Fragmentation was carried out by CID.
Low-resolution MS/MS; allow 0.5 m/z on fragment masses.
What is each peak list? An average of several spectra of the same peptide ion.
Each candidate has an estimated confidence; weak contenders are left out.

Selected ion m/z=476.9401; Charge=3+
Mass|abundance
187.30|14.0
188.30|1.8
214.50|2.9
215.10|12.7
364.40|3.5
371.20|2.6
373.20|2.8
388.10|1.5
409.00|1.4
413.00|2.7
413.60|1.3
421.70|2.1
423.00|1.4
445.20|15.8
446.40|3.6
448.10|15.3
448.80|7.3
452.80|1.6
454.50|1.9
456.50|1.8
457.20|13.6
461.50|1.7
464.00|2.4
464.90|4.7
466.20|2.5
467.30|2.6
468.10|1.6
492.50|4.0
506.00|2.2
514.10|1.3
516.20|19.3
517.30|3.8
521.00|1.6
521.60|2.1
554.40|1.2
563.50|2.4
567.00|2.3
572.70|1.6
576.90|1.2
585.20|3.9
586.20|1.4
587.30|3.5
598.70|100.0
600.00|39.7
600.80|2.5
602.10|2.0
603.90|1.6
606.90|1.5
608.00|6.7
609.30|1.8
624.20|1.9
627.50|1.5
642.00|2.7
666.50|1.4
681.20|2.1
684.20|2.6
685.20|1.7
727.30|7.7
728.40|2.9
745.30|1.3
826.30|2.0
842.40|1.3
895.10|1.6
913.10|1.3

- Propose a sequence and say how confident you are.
  1. TIADLAVGTAAGQIK, 0.99

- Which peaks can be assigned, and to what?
  598.70 y13-H2O^2; 516.20 y5; 445.20 y4; 448.10 b10-H2O^2; 457.20 b10^2; 215.10 b2; 727.30 y8-H2O; 608.00 y13^2; 585.20 b6; 517.30 y5 iso1; 446.40 y4 iso1; 587.30 y6; 728.40 y8-H2O iso1; 684.20 b7; 421.70 b9^2; 586.20 b6 iso1; 842.40 b9

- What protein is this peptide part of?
  Enolase (eno, P0A6P9), residues 379 to 393.

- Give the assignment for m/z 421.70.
  What appears at m/z 421.70 is b9^2, namely the first 9 residues (TIADLAVGT), charge 2+.

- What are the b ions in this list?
  b2, b6, b7, b9 and b10.

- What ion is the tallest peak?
  The peak at m/z 598.70 belongs to y13-H2O^2, i.e. the last 13 residues (ADLAVGTAAGQIK), charge 2+ after loss of water.